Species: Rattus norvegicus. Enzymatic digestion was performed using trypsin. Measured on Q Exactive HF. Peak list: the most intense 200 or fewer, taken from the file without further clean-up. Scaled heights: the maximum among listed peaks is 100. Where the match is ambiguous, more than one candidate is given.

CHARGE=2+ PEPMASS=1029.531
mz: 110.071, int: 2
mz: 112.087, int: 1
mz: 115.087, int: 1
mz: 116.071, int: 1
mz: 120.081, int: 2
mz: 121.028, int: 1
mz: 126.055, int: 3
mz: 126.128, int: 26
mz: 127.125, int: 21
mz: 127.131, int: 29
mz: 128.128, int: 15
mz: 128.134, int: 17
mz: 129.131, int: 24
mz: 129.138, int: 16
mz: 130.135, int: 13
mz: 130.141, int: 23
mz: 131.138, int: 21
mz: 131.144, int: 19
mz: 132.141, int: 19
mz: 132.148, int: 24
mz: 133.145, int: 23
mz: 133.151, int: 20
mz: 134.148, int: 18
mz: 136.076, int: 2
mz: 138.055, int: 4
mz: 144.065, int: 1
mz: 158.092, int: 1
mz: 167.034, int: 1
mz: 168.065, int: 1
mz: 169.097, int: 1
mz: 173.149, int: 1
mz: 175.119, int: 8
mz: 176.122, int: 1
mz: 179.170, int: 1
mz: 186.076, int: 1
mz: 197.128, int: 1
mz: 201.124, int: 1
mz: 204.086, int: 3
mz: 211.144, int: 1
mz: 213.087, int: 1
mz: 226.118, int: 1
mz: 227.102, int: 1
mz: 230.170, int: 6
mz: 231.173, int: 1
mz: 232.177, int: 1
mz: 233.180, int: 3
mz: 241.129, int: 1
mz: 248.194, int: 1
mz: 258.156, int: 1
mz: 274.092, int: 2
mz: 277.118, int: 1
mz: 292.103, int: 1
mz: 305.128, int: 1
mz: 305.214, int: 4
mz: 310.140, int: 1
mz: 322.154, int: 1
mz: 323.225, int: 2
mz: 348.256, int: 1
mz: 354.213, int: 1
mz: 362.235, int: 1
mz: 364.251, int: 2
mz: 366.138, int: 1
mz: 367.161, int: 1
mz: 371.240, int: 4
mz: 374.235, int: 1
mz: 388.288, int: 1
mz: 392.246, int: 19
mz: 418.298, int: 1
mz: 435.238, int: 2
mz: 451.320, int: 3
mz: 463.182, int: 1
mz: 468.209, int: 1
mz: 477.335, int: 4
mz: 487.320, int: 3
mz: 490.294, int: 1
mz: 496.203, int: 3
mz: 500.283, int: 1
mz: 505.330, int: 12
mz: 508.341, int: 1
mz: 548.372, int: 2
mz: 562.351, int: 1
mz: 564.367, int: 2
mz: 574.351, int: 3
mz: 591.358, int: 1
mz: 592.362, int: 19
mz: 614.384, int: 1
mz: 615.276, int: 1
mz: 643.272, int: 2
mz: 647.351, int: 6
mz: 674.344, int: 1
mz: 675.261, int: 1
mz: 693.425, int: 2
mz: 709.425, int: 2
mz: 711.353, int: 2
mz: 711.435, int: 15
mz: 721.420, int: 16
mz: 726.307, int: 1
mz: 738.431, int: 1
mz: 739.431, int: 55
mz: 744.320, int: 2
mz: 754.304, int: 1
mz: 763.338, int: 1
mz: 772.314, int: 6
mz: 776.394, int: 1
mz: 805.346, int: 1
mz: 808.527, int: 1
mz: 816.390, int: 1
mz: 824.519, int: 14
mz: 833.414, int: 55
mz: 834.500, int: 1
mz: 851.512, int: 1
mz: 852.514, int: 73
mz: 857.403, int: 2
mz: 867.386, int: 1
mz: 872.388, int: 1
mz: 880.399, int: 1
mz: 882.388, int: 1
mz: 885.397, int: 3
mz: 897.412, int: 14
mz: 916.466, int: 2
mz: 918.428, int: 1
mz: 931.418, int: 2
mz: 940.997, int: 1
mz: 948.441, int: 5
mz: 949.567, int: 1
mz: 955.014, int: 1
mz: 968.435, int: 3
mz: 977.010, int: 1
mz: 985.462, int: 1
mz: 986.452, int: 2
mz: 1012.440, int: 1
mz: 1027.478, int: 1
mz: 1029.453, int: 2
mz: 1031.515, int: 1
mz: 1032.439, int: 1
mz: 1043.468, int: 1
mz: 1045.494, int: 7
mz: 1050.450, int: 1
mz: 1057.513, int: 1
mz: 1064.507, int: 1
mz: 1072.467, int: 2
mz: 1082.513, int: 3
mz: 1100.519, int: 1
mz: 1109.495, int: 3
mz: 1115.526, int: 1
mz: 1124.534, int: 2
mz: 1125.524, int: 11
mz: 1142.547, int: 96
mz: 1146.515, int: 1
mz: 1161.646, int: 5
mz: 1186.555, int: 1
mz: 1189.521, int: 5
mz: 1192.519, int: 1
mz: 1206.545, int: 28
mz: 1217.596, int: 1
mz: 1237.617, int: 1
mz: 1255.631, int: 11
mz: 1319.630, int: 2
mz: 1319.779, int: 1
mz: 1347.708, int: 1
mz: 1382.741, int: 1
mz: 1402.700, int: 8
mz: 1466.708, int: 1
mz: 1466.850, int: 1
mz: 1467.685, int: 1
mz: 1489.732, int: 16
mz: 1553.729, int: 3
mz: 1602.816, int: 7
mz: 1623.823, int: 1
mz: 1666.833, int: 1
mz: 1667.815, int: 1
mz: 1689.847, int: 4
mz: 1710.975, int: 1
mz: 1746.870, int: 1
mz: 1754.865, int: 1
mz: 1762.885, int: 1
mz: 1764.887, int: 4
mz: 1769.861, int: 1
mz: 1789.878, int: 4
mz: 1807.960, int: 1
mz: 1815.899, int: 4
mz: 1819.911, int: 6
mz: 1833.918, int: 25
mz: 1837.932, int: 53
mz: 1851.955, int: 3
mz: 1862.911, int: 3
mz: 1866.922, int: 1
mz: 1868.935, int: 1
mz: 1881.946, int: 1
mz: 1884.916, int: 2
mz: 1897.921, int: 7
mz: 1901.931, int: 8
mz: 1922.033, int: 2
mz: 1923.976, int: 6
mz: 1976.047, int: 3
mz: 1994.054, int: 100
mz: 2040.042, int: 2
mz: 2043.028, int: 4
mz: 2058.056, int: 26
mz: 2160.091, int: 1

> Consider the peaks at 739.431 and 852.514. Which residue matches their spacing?
Taking the difference yields 113.083, in agreement with leucine or isoleucine (L/I), residue mass 113.084.

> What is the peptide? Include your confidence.
[TMTpro]-SISFIPPDGEFELM[Oxidation]R
Estimated confidence: 0.99

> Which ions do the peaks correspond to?
112.087 R-17 immonium; 120.081 F immonium; 126.128 reporter; 127.125 reporter; 127.131 reporter; 128.128 reporter; 128.134 reporter; 129.131 reporter; 129.138 reporter; 130.135 reporter; 130.141 reporter; 131.138 reporter; 131.144 reporter; 132.141 reporter; 132.148 reporter; 133.145 reporter; 133.151 reporter; 134.148 reporter; 158.092 y1-17; 175.119 y1; 176.122 y1 isotope; 258.156 y2-64; 305.128 y2-17; 305.214 whole tag; 310.140 int PPD; 322.154 y2; 364.251 a1; 367.161 int PPDG; 371.240 y3-64; 392.246 b1; 435.238 y3; 463.182 int GEFE; 477.335 a2; 487.320 b2-18; 496.203 int PPDGE; 500.283 y4-64; 505.330 b2; 564.367 a3; 574.351 b3-18; 592.362 b3; 643.272 int PPDGEF; 647.351 y5-64; 675.261 int PDGEFE; 711.353 y5; 711.435 a4; 721.420 b4-18; 739.431 b4; 776.394 y6-64; 824.519 a5; 833.414 y7-64; 834.500 b5-18; 852.514 b5; 897.412 y7; 948.441 y8-64; 949.567 b6; 1012.440 y8; 1045.494 y9-64; 1109.495 y9; 1142.547 y10-64; 1161.646 b8; 1189.521 y10-17; 1206.545 y10; 1255.631 y11-64; 1319.630 y11; 1347.708 b10; 1402.700 y12-64; 1466.708 y12; 1489.732 y13-64; 1553.729 y13; 1602.816 y14-64; 1623.823 b12; 2058.056 prec

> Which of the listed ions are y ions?
y1, y2, y3, y5, y7, y8, y9, y10, y11, y12 and y13.

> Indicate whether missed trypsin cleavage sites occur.
No site was missed.

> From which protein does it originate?
AP-2 complex subunit mu (Ap2m1, P84092), residues 262 to 276.